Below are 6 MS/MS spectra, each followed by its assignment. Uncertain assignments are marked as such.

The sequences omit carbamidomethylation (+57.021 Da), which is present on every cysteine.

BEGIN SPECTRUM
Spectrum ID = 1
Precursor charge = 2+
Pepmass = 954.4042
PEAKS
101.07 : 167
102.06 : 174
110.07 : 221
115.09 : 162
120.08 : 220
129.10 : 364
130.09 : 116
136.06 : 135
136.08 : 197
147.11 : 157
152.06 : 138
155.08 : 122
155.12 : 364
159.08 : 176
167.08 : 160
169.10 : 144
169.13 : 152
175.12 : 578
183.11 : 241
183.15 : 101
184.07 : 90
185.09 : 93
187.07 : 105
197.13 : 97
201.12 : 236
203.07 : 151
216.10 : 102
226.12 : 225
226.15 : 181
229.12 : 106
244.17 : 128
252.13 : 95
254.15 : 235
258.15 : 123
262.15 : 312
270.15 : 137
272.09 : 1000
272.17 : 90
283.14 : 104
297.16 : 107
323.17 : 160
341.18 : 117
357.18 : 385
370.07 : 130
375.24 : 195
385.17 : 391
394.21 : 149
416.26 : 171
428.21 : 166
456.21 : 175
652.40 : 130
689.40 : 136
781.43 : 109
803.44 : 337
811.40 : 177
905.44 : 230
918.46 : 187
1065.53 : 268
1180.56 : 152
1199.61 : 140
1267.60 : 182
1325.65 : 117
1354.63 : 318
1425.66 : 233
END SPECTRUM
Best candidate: SDS[Phospho]IASSDFDNGGSILSR (confidence 90%); alternatively S[Phospho]DSIASSDFDNGGSILSR (confidence 5%)
The fragments leave the site open.
PTMs: phosphorylation on S3
Chemical formula: C74H119N22O35P
Theoretical neutral mass: 1906.7946 Da
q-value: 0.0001
Peak assignments, taking the likeliest candidate:
ion	m/z
y1	175.12
y2	262.15
y3	375.24
y7	689.40
y8	803.44
y9	918.46
y10	1065.53
y11	1180.56
y12	1267.60
y13	1354.63
y14	1425.66
b2	203.07
b3	370.07
b3-H3PO4	272.09
b4-H3PO4	385.17
b5-H3PO4	456.21
internal GSI	258.15
Imm-F	120.08

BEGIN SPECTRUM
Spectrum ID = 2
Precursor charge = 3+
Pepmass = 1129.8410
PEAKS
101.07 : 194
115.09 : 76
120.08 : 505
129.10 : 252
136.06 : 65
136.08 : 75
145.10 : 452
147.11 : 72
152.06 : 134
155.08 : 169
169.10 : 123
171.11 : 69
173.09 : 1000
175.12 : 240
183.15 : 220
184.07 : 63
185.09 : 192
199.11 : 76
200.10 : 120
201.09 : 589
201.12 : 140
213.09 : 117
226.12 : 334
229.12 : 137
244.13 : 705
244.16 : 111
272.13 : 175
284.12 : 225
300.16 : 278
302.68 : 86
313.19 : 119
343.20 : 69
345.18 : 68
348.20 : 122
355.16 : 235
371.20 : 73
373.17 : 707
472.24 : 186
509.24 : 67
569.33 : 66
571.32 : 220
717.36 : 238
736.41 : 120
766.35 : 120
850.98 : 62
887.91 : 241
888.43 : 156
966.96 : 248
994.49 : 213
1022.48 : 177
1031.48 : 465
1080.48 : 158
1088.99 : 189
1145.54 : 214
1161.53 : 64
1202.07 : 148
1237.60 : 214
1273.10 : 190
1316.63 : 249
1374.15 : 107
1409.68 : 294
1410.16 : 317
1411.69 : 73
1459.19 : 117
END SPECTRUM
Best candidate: TAAEVADSAALLDEGTPEDRVS[Phospho]DEEAGKTGFR (confidence 98%)
PTMs: phosphorylation on S22
Chemical formula: C137H220N39O59P
Theoretical neutral mass: 3386.5151 Da
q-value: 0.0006
Peak assignments:
ion	m/z
y1	175.12
y7	736.41
y9	994.49
y13++	766.35
y19++	1080.48
b2	173.09
b3	244.13
b4	373.17
b5	472.24
y13-H3PO4++	717.36
y16-H3PO4++	887.91
y18-H3PO4++	966.96
y19-H3PO4++	1031.48
y20-H3PO4++	1088.99
y21-H3PO4++	1145.54
y22-H3PO4++	1202.07
y23-H3PO4++	1237.60
y24-H3PO4++	1273.10
y25-H3PO4++	1316.63
y26-H3PO4++	1374.15
y27-H3PO4++	1409.68
y28-H3PO4++	1459.19
b2-H2O	155.08
b3-H2O	226.12
b4-H2O	355.16
a2	145.10
a4	345.18
internal VA	171.11
internal TP	199.11
internal AE	201.09
internal EV-CO	201.12
internal EV	229.12
internal AAE	272.13
internal AEV	300.16
Imm-F	120.08

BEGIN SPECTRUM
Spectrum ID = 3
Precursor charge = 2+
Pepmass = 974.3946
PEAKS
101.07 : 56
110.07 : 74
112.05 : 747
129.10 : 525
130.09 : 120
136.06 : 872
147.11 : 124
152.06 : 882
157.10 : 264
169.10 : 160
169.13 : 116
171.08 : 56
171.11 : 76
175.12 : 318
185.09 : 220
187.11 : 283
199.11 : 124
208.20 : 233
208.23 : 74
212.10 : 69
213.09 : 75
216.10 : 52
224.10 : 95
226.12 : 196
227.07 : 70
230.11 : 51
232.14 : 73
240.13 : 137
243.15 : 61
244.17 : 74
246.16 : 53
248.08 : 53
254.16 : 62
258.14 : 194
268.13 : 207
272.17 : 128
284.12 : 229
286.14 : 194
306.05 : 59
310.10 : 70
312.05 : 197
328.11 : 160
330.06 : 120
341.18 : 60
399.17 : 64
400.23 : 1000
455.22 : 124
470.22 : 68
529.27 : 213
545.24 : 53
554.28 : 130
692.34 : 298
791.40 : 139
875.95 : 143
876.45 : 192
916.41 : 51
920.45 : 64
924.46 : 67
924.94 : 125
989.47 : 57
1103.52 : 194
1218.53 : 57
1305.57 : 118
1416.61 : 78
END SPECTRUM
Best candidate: SPTMQSDNS[Phospho]EVYEPAGR (confidence 98%)
PTMs: phosphorylation on S9
Chemical formula: C76H119N22O34PS
Theoretical neutral mass: 1946.7717 Da
Peak assignments:
ion	m/z
y1	175.12
y2	232.14
y4	400.23
y5	529.27
y6	692.34
y7	791.40
y8	920.45
b2	185.09
b3	286.14
b5	545.24
y9-H3PO4	989.47
y10-H3PO4	1103.52
y11-H3PO4	1218.53
y12-H3PO4	1305.57
b3-H2O	268.13
b4-H2O	399.17
a2	157.10
a3	258.14
internal PAG	226.12
Imm-Q	101.07

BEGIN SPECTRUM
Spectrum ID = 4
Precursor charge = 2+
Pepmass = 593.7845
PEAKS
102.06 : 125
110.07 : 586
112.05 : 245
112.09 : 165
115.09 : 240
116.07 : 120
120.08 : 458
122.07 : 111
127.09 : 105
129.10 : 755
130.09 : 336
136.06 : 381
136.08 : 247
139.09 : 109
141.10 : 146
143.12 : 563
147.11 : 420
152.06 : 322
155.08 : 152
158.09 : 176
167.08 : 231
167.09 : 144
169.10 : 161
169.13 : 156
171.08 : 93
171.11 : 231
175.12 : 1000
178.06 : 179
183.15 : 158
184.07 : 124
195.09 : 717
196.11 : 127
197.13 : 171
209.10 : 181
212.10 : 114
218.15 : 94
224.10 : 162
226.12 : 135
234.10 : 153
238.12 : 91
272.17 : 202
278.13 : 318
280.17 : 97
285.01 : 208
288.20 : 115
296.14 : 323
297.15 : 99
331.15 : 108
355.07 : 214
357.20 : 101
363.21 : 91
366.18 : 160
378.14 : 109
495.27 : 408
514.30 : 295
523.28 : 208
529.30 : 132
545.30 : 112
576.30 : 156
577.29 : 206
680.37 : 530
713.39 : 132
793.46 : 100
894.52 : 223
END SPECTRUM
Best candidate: GHTLPS[Phospho]PLER (confidence 99%)
PTMs: phosphorylation on S6
Chemical formula: C48H80N15O18P
Theoretical neutral mass: 1185.5543 Da
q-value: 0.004
Peak assignments:
ion	m/z
y1	175.12
y4	514.30
b2	195.09
b3	296.14
y1-NH3	158.09
y6-H3PO4	680.37
y7-H3PO4	793.46
y8-H3PO4	894.52
b3-H2O	278.13
a2	167.09
internal LPS[Phospho]	378.14
Imm-E	102.06
Imm-H	110.07
Imm-R-NH3	112.09

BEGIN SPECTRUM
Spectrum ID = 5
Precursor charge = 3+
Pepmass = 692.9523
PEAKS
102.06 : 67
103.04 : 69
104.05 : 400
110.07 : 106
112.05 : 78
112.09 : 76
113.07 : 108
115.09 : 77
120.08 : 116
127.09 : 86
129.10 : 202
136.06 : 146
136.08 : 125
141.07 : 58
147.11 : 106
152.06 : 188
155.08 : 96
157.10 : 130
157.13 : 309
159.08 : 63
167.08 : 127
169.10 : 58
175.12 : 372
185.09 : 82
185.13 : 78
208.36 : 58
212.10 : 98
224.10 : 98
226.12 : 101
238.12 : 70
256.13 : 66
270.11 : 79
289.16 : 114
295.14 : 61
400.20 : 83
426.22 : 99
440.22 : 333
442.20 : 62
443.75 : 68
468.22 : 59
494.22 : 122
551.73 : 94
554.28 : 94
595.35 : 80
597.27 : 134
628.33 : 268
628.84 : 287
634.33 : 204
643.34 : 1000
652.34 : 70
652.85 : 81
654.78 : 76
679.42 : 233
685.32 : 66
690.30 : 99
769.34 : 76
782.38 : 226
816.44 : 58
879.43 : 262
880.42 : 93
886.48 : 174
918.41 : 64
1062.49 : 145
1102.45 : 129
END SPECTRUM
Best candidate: VGMGPSAADMGGS[Phospho]PPMQHNR (confidence 99%)
PTMs: phosphorylation on S13
Chemical formula: C80H130N27O30PS3
Theoretical neutral mass: 2075.8377 Da
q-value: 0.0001
Peak assignments:
ion	m/z
y1	175.12
y2	289.16
y3	426.22
y4	554.28
y5	685.32
y6	782.38
y7	879.43
y7++	440.22
b2	157.10
y10-H3PO4	1062.49
y11-H3PO4++	597.27
y12-H3PO4++	654.78
y13-H3PO4++	690.30
y15-H3PO4++	769.34
a2	129.10
internal PSA-H2O	238.12
internal PSA	256.13
internal PSAAD	442.20
internal PMQH	494.22
Imm-M	104.05
Imm-H	110.07
Imm-R-NH3	112.09

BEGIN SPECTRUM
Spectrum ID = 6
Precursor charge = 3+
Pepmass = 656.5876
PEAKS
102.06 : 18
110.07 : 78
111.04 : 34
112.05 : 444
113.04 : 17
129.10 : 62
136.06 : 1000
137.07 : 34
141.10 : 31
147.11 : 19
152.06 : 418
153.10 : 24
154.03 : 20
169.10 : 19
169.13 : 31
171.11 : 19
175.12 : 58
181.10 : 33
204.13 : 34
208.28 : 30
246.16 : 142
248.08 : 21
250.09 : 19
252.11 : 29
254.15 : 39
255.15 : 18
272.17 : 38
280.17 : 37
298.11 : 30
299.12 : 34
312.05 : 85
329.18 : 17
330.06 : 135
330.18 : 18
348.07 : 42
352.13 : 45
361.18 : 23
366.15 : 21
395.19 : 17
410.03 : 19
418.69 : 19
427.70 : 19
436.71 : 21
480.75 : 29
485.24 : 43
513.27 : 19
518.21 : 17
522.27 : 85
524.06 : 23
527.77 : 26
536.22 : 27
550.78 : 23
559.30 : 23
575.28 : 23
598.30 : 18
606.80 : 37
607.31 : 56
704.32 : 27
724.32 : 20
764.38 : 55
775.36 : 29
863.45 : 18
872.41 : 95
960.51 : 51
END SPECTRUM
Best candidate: GGHNTS[Phospho]PST[Phospho]PPAEVDDAR (confidence 50%); alternatively GGHNT[Phospho]SPST[Phospho]PPAEVDDAR (confidence 20%); alternatively GGHNTS[Phospho]PS[Phospho]TPPAEVDDAR (confidence 10%); alternatively GGHNTSPS[Phospho]T[Phospho]PPAEVDDAR (confidence 10%)
The fragments leave the site open.
Peak assignments, taking the likeliest candidate:
ion	m/z
y1	175.12
y2	246.16
y3	361.18
y3++	181.10
y5	575.28
y6	704.32
y7	775.36
y8	872.41
y8++	436.71
y9++	485.24
b3	252.11
b4	366.15
y8-H2O++	427.70
b6-H3PO4	536.22
Imm-E	102.06
Imm-H	110.07

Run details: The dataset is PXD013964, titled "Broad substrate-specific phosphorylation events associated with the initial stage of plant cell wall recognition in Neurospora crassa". The sample was taken from Neurospora crassa. For digestion, trypsin was used. Which instrument? Q Exactive.